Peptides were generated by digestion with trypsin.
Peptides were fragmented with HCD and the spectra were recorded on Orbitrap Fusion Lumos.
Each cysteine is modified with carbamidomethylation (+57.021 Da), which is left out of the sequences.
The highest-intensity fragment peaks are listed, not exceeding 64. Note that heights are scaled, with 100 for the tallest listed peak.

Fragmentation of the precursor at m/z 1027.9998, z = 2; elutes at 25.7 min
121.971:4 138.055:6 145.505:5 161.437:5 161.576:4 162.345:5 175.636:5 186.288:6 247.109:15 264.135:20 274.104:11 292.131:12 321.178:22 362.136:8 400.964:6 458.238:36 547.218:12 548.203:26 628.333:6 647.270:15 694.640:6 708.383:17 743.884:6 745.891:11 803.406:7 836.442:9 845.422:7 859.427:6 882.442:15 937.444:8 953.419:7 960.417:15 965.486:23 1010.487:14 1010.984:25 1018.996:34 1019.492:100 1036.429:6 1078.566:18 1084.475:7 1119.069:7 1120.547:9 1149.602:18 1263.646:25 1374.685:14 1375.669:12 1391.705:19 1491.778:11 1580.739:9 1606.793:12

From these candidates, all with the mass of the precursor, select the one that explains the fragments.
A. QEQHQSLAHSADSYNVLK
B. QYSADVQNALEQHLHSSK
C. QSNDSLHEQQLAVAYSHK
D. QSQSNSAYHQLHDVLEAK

(B)

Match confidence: 0.99
Fragment ions:
precursor-NH3++	1019.492
y4+	458.238
precursor-H2O++	1018.996
b5-NH3+	548.203
y11+	1263.646
y8+	965.486
y3+	321.178
a2+	264.135
y12+	1391.705
y9+	1078.566
y10+	1149.602
y6+	708.383
b6-NH3+	647.270
b9-NH3+	960.417
y16++	882.442
y12-NH3+	1374.685
b2+	292.131
b5-H2O+	547.218
SAD internal	274.104
y13++	745.891
y7+	836.442
b14-NH3+	1580.739
b3-NH3+	362.136
y14++	803.406